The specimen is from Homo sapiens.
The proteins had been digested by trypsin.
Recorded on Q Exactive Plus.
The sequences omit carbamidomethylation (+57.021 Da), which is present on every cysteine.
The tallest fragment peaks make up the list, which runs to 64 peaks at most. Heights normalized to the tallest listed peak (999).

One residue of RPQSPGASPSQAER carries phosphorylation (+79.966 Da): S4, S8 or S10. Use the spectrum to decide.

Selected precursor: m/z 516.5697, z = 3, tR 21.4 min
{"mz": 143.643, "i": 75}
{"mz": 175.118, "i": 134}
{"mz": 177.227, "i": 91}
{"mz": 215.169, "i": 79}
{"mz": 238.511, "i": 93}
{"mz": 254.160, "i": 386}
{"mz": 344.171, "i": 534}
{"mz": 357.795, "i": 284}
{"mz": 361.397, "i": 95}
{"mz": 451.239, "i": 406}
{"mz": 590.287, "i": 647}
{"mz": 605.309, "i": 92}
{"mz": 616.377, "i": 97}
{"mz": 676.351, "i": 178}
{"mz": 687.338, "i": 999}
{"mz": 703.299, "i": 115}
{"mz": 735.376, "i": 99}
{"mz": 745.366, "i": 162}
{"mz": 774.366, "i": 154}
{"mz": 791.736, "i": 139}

Ion evidence (b6 at 703.299 and y7 at 774.366) fits S4, not S8. What is seen for y6^2 at 344.171, y5 at 590.287 and y6 at 687.338 fits S4 and does not fit S10. The location is S4: RPQS(ph)PGASPSQAER.

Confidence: confident
Peak identities:
- y6, 687.34
- y5, 590.29
- y6^2, 344.17
- b4-H3PO4, 451.24
- b2, 254.16
- b7-H3PO4, 676.35
- y7, 774.37
- y1, 175.12
- b6, 703.30
- b6-H3PO4, 605.31